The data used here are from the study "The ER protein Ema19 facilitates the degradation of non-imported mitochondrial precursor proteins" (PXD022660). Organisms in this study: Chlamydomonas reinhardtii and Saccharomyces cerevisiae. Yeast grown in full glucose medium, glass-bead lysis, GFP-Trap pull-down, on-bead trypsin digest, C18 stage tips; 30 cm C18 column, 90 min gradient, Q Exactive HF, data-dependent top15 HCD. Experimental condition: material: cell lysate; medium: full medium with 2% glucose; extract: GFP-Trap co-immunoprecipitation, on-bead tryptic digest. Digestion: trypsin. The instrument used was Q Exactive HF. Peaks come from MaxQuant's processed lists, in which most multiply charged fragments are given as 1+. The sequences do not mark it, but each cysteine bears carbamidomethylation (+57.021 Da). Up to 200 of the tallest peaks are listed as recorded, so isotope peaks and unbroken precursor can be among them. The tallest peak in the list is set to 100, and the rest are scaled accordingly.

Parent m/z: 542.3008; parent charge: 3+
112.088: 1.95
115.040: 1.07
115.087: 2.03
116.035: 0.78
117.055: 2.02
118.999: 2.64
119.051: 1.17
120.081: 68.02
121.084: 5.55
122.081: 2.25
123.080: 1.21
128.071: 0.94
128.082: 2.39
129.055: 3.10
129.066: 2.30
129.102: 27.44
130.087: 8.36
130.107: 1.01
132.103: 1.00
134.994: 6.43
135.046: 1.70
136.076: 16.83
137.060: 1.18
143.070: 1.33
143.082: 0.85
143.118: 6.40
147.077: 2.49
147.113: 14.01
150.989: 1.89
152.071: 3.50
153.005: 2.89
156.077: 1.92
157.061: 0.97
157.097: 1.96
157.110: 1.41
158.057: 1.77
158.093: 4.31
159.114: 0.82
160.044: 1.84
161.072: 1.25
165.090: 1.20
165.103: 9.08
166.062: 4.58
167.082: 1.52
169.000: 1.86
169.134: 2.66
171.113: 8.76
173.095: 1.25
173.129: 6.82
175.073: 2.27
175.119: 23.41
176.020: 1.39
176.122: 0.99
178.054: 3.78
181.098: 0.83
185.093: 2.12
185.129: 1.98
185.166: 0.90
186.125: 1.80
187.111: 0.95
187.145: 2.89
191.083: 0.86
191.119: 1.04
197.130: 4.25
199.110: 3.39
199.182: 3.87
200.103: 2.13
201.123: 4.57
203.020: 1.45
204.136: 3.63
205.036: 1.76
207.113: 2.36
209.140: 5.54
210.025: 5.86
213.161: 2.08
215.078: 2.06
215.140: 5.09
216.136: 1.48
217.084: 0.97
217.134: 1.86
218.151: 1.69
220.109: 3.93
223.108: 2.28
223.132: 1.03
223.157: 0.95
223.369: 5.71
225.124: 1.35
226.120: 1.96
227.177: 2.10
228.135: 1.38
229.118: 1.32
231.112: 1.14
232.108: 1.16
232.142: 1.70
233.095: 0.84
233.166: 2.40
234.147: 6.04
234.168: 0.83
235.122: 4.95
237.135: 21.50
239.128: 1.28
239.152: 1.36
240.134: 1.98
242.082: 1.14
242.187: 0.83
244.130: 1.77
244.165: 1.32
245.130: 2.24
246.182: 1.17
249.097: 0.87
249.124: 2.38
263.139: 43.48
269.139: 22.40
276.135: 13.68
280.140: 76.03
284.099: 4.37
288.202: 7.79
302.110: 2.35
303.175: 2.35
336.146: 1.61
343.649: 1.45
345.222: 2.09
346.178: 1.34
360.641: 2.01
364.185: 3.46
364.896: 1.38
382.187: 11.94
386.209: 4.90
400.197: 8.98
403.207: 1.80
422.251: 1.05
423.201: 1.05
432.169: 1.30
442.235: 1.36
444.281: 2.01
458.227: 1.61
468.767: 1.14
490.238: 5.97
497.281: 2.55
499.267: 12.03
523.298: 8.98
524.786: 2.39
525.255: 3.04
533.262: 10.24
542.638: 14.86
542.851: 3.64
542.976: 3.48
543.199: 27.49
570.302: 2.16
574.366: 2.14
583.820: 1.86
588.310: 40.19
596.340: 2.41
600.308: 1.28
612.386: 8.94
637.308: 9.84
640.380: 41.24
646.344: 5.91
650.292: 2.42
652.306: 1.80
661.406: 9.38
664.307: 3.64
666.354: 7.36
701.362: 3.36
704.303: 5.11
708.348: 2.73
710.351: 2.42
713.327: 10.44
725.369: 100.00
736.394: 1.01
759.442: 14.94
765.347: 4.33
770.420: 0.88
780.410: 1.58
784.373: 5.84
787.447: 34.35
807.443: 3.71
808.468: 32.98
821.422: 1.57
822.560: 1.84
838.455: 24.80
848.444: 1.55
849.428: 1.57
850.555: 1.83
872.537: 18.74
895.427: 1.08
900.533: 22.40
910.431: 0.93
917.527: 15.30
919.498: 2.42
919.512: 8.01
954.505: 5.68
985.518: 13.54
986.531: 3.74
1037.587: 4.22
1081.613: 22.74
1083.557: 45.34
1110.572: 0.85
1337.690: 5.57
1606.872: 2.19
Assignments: immonium R-NH3 112.088 | b(2)-NH3²⁺ 120.081 | y(1)-H2O 157.110 | y(1)-NH3 158.093 | y(1) 175.119 | y(1) 13C 176.122 | b(2)-NH3 239.152 | y(2) 288.202 | y(3) 345.222 | b(4)-H2O 422.251 | y(4)-NH3 442.235 | b(5)-H2O 523.298 | y(5)-H2O 570.302 | b(10)²⁺ 583.820 | y(5) 588.310 | a(6) 612.386 | b(6) 640.380 | y(6)-NH3 708.348 | y(6) 725.369 | b(7)-NH3 770.420 | b(7) 787.447 | y(7)-NH3 821.422 | y(7) 838.455 | a(8) 872.537 | b(8) 900.533 | y(8) 985.518 | b(9) 1037.587 | b(12) 1337.690
Matches:
* RVPSTVFIHENGIR (90%)
Formula: C72H117N23O20
Monoisotopic mass: 1623.8845 Da
Mass error: -2.4 ppm
Explained intensity: 34%
Protein's organism: Saccharomyces cerevisiae
Measured neutral mass: 1623.881 Da
Order not shown by the fragments: R1-V6